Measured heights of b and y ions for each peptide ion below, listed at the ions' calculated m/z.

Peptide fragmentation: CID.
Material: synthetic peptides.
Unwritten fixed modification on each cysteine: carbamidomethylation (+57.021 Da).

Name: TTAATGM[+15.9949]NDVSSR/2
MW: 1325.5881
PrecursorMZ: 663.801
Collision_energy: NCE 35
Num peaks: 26
203.1026 20 b2
262.1510 80 y2
274.1397 70 b3
339.1643 10 y6++
345.1768 110 b4
349.1830 470 y3
441.1927 20 y8++
446.2245 100 b5
448.2514 190 y4
491.7166 180 y9++
503.2460 20 b6
527.2351 190 y10++
563.2784 929 y5
613.2775 70 y12++
650.2814 30 b7
677.3213 230 y6
764.3243 30 b8
824.3567 180 y7
879.3513 80 b9
881.3782 999 y8
978.4197 200 b10
982.4258 789 y9
1053.4629 310 y10
1065.4517 40 b11
1124.5001 170 y11
1152.4838 20 b12

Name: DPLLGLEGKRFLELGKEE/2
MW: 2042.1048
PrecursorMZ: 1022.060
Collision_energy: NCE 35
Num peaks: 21
462.2195 20 y4
575.3035 30 y5
609.3607 10 b6
704.3461 20 y6
738.4033 20 b7
802.9358 30 y14++
817.4302 20 y7
819.9643 10 b15++
859.4778 50 y15++
884.0118 120 b16++
916.0198 50 y16++
948.5331 60 b17++
964.4986 999 y8
1079.6207 10 b10
1120.5997 40 y9
1305.7162 60 y11
1339.7732 30 b12
1434.7587 30 y12
1468.8158 40 b13
1581.8999 30 b14
1604.8643 30 y14

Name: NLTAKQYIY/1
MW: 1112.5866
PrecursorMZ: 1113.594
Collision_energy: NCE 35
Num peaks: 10
400.2191 20 b4
528.3140 60 b5
586.2871 20 y4
656.3726 250 b6
714.3821 100 y5
785.4192 90 y6
819.4359 340 b7
886.4669 80 y7
932.5200 999 b8
999.5510 10 y8